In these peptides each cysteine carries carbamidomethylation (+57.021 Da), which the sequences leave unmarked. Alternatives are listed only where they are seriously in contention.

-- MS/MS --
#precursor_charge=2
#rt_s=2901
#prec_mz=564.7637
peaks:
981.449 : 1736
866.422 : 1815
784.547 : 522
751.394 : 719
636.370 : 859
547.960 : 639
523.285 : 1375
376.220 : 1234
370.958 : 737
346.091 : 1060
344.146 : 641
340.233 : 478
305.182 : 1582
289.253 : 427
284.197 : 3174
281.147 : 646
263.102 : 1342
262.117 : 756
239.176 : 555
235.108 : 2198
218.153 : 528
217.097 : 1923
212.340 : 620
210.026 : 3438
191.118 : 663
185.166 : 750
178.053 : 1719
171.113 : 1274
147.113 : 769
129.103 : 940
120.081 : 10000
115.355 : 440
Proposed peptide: FDDDLFASAK
Match confidence: 99%
Modifications: none
Formula: C51H73N11O18
Error: -0.6 ppm
Share of listed intensity explained: 56%
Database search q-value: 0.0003
Precursor neutral mass: 1127.513 Da
Residues whose order the peaks leave open: none
Peak labels: 147.113 (y1), 218.153 (y2), 305.182 (y3), 376.220 (y4), 523.285 (y5), 636.370 (y6), 751.394 (y7), 866.422 (y8), 981.449 (y9), 263.102 (b2), 129.103 (y1-18), 235.108 (a2), 344.146 (internal DDL), 120.081 (immonium F)

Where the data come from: Enzyme used for proteolysis: trypsin. MS/MS on Q Exactive, fragmentation by HCD.